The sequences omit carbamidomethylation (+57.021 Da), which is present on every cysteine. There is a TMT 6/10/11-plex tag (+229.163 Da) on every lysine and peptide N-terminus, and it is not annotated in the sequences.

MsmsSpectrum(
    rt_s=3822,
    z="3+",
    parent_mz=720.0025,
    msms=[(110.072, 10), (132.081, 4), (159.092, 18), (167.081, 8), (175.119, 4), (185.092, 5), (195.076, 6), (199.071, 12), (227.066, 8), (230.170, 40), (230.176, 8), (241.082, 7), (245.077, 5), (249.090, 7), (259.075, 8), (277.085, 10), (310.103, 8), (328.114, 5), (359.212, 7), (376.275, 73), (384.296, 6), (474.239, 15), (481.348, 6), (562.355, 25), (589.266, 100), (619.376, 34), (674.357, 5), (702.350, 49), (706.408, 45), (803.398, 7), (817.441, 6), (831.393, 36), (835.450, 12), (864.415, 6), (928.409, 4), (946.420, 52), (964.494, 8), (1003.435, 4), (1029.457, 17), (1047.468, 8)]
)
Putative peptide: EDDIEDTM[Oxidation]EESGWK
ID confidence: 99%
Modified residues: oxidation on M8 | Formula: C85[13C]8H142N18[15N]2O36S | Precursor mass error: +1.4 ppm | Intensity explained: 86% | Bond coverage: 13 of 13 | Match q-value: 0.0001 | From protein: Transmembrane 9 superfamily member 4 (TM9SF4, Q92544) | Organism: Homo sapiens | Stretches of unproven order: none
Annotation: {"159.092": "imm W", "227.066": "internal-ED-18", "230.170": "whole tag", "245.077": "internal-ED", "249.090": "internal-TM[Oxidation]", "259.075": "internal-M[Oxidation]E-18", "277.085": "internal-M[Oxidation]E", "359.212": "b_1", "376.275": "y_1", "474.239": "b_2", "562.355": "y_2", "589.266": "b_3", "619.376": "y_3", "674.357": "a_4", "702.350": "b_4", "706.408": "y_4", "803.398": "a_5", "817.441": "y_5-18", "831.393": "b_5", "835.450": "y_5", "928.409": "b_6-18", "946.420": "b_6", "964.494": "y_6", "1029.457": "b_7-18", "1047.468": "b_7"}

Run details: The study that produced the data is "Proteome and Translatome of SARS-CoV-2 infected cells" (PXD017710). The sample was taken from Homo sapiens. Conditions of this sample: run type: fraction series; material: cells; fraction: 1. The sample was digested using trypsin. MS/MS on Q Exactive HF, fragmentation by HCD.